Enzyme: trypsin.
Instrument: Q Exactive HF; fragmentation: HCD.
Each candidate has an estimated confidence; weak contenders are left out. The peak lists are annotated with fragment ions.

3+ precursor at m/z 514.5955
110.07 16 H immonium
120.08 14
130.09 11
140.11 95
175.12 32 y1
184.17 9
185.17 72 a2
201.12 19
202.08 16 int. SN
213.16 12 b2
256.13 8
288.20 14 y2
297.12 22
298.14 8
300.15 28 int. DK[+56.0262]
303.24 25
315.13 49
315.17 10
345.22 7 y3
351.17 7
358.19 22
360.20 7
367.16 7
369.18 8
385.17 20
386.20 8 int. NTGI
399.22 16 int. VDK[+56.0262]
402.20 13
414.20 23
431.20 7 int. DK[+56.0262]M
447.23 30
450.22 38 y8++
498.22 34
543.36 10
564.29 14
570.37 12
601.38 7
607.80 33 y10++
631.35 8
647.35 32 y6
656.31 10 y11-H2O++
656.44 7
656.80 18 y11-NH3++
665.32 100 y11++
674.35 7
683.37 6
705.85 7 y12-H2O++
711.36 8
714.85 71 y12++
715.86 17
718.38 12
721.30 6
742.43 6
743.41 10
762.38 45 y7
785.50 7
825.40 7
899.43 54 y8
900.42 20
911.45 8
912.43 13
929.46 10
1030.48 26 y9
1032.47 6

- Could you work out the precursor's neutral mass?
  1540.765 Da, i.e. (m/z − 1.00728) × 3.

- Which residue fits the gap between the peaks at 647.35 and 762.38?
  Subtraction gives 115.03, which matches the residue mass of aspartate (D) (115.03).

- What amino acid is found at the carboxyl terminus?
  That is arginine (R).

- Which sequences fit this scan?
  1) IVDK[+56.0262]MHDSNTGIR (prob. 90%)